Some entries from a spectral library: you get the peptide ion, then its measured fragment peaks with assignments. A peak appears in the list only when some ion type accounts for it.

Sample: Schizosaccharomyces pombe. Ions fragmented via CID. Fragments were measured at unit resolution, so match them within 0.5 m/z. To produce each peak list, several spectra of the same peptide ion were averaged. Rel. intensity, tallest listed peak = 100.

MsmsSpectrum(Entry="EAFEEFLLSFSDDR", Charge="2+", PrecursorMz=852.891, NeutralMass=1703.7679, mz=np.array([290.10, 405.30, 492.30, 639.40, 640.30, 726.30, 727.30, 735.20, 822.50, 839.40, 840.60, 952.50, 979.50, 980.40, 1066.70, 1082.40, 1099.70, 1228.60, 1300.60]), intensity=np.array([8, 11, 15, 27, 8, 100, 22, 10, 9, 32, 16, 18, 51, 19, 17, 8, 13, 9, 10]), assignment=["y(2)", "y(3)", "y(4)", "y(5)", "y(5) isotope", "y(6)", "y(6) isotope", "b(6)-H2O", "y(7)-NH3", "y(7)", "y(7) isotope", "y(8)", "b(8)", "b(8) isotope", "b(9)", "y(9)-NH3", "y(9)", "y(10)", "b(11)"])
Confidence in the match: 99%

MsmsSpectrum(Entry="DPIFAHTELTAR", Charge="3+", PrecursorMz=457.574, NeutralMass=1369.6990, mz=np.array([212.90, 326.30, 341.30, 345.90, 347.30, 387.00, 405.30, 414.40, 419.50, 440.80, 442.20, 449.80, 514.50, 523.40, 580.10, 690.30]), intensity=np.array([8, 18, 6, 7, 6, 10, 9, 17, 24, 16, 11, 23, 33, 100, 65, 11]), assignment=["b(2)", "b(3)", "b(6)++", "y(6)++", "y(3)", "y(10)+++", "y(7)-H2O++", "y(7)++", "y(11)+++", "y(8)-H2O++", "y(4)-H2O", "y(8)++", "y(9)-H2O++", "y(9)++", "y(10)++", "y(6)"])
Confidence in the match: 99%

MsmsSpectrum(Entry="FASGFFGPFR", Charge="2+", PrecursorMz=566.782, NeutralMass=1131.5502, mz=np.array([191.10, 219.10, 306.20, 419.30, 448.90, 457.80, 476.30, 477.30, 482.30, 492.20, 510.20, 511.10, 557.80, 623.30, 624.40, 639.30, 640.40, 657.30, 658.30, 714.20, 770.40, 771.40, 827.40, 828.40, 914.40, 915.40, 985.40]), intensity=np.array([5, 7, 3, 12, 23, 8, 47, 6, 4, 12, 15, 3, 100, 65, 13, 13, 4, 13, 3, 4, 12, 4, 15, 5, 54, 15, 3]), assignment=["a(2)", "b(2)", "b(3)", "y(3)", "y(8)-H2O++", "y(8)++", "y(4)", "y(4) isotope", "a(5)", "b(5)-H2O", "b(5)", "b(5) isotope", "p-H2O++", "y(5)", "y(5) isotope", "b(6)-H2O", "b(6)-H2O isotope", "b(6)", "b(6) isotope", "b(7)", "y(6)", "y(6) isotope", "y(7)", "y(7) isotope", "y(8)", "y(8) isotope", "y(9)"])
Confidence in the match: 99%